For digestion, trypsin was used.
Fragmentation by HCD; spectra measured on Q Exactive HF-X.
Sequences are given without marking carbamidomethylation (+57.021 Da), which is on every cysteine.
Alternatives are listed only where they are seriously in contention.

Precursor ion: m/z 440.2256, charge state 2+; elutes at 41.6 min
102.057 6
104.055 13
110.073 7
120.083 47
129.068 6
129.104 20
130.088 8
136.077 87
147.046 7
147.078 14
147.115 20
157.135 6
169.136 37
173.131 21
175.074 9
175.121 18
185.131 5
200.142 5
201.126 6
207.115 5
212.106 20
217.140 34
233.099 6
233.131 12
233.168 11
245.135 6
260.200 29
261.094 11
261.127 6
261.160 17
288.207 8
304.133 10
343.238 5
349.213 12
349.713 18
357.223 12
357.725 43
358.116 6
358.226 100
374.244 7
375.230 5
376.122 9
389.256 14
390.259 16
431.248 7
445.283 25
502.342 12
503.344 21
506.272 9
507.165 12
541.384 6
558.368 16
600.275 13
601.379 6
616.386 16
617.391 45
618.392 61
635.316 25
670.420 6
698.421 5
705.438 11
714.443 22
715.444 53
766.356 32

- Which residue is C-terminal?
  That is lysine (K).

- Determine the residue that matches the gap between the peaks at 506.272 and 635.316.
  They sit 129.044 apart, and that matches glutamate (E) (residue mass 129.043).

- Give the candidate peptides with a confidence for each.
  IMEMDIK - 99%

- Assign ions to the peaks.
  {"imm(E)": 102.057, "imm(M)": 104.055, "y1-H2O": 129.104, "y1-NH3": 130.088, "y1": 147.115, "a2": 217.140, "b2": 245.135, "y2": 260.200, "y3": 375.230, "y4": 506.272, "y5": 635.316, "y6": 766.356}

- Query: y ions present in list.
  y1, y2, y3, y4, y5 and y6.

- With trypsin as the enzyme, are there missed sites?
  No missed cleavages.

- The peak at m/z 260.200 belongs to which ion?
  The peak at m/z 260.200 comes from y2, that is, the last 2 residues (IK), charge 1+.

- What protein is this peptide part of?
  Lipid II isoglutaminyl synthase (glutamine-hydrolyzing) subunit MurT (murT, A0AAW9K1L7, Carnobacterium maltaromaticum), residues 370 to 376.